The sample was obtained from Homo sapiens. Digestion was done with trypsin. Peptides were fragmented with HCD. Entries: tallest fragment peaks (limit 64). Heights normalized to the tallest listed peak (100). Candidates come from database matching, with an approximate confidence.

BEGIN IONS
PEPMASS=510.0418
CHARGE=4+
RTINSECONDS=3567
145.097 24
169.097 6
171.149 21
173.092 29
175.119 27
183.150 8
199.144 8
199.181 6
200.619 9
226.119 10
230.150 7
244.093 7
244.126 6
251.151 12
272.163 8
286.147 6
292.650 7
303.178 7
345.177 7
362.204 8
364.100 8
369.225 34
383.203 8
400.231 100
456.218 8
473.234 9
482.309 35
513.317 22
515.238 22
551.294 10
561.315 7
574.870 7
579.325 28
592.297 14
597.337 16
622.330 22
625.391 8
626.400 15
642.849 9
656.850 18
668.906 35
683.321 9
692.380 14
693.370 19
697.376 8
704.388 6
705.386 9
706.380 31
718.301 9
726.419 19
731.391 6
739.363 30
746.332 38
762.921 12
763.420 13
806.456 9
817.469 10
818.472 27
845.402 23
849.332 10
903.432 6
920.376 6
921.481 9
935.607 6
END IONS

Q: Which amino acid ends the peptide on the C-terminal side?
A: The residue is arginine (R).

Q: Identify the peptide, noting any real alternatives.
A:
#1 TKDQLDSTGRPLVILPQR [confident, 99%]

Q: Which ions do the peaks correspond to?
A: [(173.092, "b3 2+"), (175.119, "y1"), (200.619, "y3 2+"), (226.119, "internal PQ"), (230.150, "b2"), (244.093, "internal DQ"), (303.178, "y2"), (345.177, "b3"), (383.203, "y3-NH3"), (400.231, "y3"), (473.234, "b4"), (513.317, "y4"), (574.870, "y10 2+"), (625.391, "y11 2+"), (626.400, "y5"), (656.850, "b12 2+"), (668.906, "y12 2+"), (697.376, "b13-H2O 2+"), (706.380, "b13 2+"), (726.419, "y13 2+"), (762.921, "b14 2+"), (763.420, "b14 2+ iso1"), (935.607, "y8")]